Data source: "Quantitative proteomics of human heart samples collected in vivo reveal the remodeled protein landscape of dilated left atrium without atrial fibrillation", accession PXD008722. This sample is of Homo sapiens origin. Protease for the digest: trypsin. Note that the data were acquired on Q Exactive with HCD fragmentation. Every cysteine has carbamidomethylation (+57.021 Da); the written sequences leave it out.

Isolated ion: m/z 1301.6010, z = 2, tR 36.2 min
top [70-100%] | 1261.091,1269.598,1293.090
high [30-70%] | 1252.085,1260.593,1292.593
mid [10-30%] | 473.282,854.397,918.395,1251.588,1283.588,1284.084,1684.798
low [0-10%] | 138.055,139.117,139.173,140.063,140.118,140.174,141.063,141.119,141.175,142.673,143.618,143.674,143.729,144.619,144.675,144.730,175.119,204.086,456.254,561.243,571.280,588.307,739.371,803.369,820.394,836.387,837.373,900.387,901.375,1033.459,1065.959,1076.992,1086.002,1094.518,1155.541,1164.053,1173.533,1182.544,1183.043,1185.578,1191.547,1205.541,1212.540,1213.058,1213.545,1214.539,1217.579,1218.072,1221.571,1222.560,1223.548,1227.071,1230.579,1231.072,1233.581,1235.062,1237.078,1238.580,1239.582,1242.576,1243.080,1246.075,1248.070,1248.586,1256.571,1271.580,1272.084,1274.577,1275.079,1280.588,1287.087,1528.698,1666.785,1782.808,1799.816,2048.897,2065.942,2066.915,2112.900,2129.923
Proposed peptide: QM(+15.99)RELEDRFASEASGYQDNIAR
Confidence in the match: secure, 99%
Mods: oxidation on M2 | Chemical formula: C107H168N34O40S | Calculated monoisotopic mass: 2601.1878 Da | Mass error: -0.1 ppm | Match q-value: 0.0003 | Protein match: Desmin (DES, P17661) | Residues: 348-369 | Precursor neutral mass: 2601.187 Da | Residues whose order the peaks leave open: Q1-M2, L5-E6, S11-E12, A13-Q17, N19-A21
Explained peaks: 1293.09 parent-NH3++, 1269.60 parent-CH4SO++, 1292.59 b10, 473.28 y4, 918.40 b7, 854.40 b7-CH4SO, 1684.80 y15, 1094.52 y10, 803.37 b6, 1214.54 b21++, 175.12 y1, 739.37 b6-CH4SO, 1666.79 y15-H2O, 1799.82 y16, 1528.70 y14, 588.31 y5, 1076.99 y19-H2O++, 1205.54 y11-H2O, 456.25 y4-NH3, 900.39 b7-H2O, 2129.92 b18, 901.38 b7-NH3, 1155.54 y20-NH3++, 1782.81 y16-NH3, 2112.90 b18-NH3, 1221.57 b9, 571.28 y5-NH3, 1086.00 y19++, 561.24 b4, 1164.05 y20++